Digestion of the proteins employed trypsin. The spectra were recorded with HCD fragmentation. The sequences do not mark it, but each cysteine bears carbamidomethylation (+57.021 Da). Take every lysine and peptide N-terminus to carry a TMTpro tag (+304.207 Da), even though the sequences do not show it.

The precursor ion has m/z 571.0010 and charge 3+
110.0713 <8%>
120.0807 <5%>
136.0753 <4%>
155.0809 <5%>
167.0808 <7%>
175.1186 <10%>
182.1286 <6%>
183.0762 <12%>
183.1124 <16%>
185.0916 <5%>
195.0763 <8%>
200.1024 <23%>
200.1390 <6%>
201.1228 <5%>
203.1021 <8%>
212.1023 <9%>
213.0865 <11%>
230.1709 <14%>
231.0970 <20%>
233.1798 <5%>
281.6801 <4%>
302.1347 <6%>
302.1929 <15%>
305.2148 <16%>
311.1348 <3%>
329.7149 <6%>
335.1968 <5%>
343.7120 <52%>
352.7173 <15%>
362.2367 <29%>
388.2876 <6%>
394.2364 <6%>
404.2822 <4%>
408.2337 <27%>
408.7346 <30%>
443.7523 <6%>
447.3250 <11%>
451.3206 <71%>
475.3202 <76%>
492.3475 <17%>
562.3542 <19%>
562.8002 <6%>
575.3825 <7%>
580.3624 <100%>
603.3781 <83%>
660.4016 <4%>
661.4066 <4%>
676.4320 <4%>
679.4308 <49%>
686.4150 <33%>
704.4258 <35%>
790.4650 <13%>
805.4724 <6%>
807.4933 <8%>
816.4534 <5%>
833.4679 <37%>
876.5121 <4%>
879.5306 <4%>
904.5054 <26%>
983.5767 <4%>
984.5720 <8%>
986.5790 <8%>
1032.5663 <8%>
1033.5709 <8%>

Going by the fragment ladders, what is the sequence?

The neutral mass of the precursor (m/z 571.0010, 3+) is 1709.981 Da.

y ladder from the C-terminus, baseline water + proton = 19.018:
y1 451.3206: +432.3028 = K(+304.21)
y2 580.3624: +129.0418 = E
y3 679.4308: +99.0684 = V
y4 807.4933: +128.0625 = Q
From: last y ion; to: whole peptide (MH+); difference: 903.50 = a gap that this step does not resolve

Take a proton (1.007) as the start and read the b series from the N-terminus:
b1 362.2367: +361.2294 = G with the terminal +304.21
b2 475.3202: +113.0835 = L/I
b3 603.3781: +128.0579 = Q
b4 704.4258: +101.0477 = T
b5 833.4679: +129.0421 = E
b6 904.5054: +71.0375 = A
b7 1032.5663: +128.0609 = Q
MH+ less water exceeds the last b ion by 660.41, corresponding to a gap that this step does not resolve

The peptide matched here is GLQTEAQVEK; its mass is calculated as 1709.981 Da. Caveat: nothing in these steps tells L from I.

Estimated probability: 0.99
Annotated peaks: 580.3624 -> y2 | 603.3781 -> b3 | 475.3202 -> b2 | 451.3206 -> y1 | 679.4308 -> y3 | 833.4679 -> b5 | 704.4258 -> b4 | 686.4150 -> b4-18 | 362.2367 -> b1 | 904.5054 -> b6 | 200.1024 -> internal AQ | 231.0970 -> internal TE | 562.3542 -> y2-18 | 305.2148 -> cleaved tag | 790.4650 -> y4-17 | 447.3250 -> a2 | 213.0865 -> internal TE-18 | 1033.5709 -> b7 13C | 1032.5663 -> b7 | 203.1021 -> internal TE-28 | 807.4933 -> y4 | 575.3825 -> a3 | 805.4724 -> a5 | 302.1347 -> internal TEA | 281.6801 -> y2-18^2 | 876.5121 -> a6 | 676.4320 -> a4